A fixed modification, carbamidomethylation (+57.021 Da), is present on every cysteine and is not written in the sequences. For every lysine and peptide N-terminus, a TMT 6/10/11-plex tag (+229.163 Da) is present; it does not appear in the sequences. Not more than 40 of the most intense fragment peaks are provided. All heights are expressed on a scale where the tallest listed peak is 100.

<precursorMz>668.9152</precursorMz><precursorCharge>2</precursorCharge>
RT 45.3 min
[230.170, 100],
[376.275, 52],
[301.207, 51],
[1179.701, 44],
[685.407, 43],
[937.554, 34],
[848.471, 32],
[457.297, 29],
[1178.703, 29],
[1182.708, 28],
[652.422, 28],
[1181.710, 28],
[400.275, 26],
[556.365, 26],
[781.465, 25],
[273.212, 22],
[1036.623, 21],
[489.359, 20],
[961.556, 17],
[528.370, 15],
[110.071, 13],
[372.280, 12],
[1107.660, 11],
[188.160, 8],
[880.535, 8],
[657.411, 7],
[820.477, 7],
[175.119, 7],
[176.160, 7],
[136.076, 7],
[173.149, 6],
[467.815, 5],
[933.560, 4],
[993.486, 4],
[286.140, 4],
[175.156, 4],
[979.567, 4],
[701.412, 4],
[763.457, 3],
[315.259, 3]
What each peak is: 376.275 [y_1 +K] | 489.359 [y_2 +I] | 652.422 [y_3 +Y] | 781.465 [y_4 +E] | 880.535 [y_5 +V] | 937.554 [y_6 +G] | 1036.623 [y_7 +V] | 301.207 [b_1 +A] | 400.275 [b_2 +V] | 457.297 [b_3 +G] | 556.365 [b_4 +V] | 685.407 [b_5 +E] | 848.471 [b_6 +Y] | 961.556 [b_7 +I] | 763.457 [y_4-H2O] | 273.212 [a_1] | 372.280 [a_2] | 528.370 [a_4] | 657.411 [a_5] | 820.477 [a_6] | 933.560 [a_7] | 286.140 [int(GVE)] | 136.076 [imm Y] | 230.170 [tag ion]
Peptide call: AVGVEYIK, 99%
PTMs: only the fixed ones; Theoretical neutral mass: 1335.8168 Da; Error: -0.7 ppm; Backbone bonds with an ion: 7 of 7; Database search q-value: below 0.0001; Measured neutral mass: 1335.816 Da; Order not shown by the fragments: none

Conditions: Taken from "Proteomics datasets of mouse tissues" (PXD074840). The sample was prepared from Mus musculus. Sample details: strain: C57BL/6N; sex: male and female mixed in TMT set. Digested with trypsin. Fragmentation by HCD; spectra measured on Orbitrap Exploris 240.